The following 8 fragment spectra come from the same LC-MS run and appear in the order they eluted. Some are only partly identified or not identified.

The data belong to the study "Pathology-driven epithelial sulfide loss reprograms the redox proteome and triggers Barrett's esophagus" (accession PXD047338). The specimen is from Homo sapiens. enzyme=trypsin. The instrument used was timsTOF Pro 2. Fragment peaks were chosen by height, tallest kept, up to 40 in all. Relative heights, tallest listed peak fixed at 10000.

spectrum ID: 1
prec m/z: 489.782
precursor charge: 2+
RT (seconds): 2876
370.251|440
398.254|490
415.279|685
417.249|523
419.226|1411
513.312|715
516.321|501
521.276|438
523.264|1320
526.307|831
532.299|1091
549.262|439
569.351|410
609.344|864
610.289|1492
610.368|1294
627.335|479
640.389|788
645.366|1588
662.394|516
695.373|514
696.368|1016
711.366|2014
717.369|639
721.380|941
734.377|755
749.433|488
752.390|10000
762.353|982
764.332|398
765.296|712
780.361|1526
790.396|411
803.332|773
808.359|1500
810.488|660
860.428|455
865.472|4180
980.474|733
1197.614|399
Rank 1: ILGYINTGK [95%]
Matched intensity: 40%
Protein's organism: Homo sapiens
Residues the ladder does not order: N6-K9
Labelled peaks: y7 at 752.39, y8 at 865.47, y4 at 419.23, y5 at 532.30, y7-H2O at 734.38, y6 at 695.37

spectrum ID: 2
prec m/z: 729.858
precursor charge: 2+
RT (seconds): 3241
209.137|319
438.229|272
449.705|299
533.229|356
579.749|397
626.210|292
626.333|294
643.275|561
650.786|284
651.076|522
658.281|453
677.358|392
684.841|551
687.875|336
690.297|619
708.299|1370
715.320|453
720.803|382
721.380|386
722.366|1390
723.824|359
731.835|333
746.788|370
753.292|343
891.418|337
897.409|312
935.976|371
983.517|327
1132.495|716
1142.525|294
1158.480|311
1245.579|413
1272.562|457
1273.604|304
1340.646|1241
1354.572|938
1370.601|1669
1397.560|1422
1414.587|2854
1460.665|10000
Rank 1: no confident match

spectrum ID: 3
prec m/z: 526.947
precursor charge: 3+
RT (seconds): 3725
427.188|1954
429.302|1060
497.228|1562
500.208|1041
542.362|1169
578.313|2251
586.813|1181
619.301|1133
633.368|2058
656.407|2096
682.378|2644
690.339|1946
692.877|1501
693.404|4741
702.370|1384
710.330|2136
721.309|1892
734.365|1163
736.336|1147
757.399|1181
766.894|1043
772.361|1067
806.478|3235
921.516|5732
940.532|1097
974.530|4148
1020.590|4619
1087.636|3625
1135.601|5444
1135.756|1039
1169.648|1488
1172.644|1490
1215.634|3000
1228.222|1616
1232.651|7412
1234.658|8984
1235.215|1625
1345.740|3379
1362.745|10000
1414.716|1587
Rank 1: not identified

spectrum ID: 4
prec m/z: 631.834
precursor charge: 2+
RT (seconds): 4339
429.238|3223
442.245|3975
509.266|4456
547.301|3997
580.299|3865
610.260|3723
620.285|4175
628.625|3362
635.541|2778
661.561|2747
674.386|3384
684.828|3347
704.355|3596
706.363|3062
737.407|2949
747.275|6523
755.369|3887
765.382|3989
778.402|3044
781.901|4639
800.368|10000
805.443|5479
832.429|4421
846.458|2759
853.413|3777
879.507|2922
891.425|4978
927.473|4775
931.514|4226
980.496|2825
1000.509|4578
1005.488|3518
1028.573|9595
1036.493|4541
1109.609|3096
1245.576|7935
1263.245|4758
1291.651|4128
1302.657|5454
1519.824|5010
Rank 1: no reliable match

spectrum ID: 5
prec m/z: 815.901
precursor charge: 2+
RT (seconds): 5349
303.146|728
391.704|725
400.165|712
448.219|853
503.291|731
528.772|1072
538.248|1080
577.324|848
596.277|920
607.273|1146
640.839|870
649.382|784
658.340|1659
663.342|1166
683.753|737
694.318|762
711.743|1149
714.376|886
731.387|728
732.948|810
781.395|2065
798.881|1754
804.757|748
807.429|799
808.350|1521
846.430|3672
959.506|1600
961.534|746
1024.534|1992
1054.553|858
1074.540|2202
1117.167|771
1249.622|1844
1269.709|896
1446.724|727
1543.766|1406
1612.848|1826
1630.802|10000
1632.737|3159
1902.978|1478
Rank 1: not identified

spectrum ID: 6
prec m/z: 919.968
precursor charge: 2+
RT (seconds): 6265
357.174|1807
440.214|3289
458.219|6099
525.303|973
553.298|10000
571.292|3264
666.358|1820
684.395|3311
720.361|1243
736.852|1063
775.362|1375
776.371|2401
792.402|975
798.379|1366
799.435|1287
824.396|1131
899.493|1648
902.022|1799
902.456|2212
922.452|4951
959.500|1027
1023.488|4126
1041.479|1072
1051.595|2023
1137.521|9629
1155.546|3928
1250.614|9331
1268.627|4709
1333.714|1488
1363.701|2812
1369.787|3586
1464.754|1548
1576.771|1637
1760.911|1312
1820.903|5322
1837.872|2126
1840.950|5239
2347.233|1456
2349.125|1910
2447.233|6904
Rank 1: no confident match

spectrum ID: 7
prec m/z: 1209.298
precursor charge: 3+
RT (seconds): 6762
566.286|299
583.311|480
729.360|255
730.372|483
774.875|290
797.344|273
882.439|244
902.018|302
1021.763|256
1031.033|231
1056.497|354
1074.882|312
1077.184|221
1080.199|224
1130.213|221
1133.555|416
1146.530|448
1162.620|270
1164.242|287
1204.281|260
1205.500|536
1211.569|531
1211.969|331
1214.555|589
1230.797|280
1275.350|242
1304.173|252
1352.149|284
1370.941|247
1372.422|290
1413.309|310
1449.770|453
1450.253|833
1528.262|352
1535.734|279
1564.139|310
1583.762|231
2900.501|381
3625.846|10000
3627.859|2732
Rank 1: unidentified

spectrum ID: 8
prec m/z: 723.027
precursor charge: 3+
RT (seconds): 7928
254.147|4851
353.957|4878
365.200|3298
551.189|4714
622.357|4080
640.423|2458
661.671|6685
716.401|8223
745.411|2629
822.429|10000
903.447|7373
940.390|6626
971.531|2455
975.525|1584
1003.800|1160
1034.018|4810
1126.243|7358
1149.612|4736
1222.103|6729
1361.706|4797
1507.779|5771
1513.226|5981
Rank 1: no peptide assigned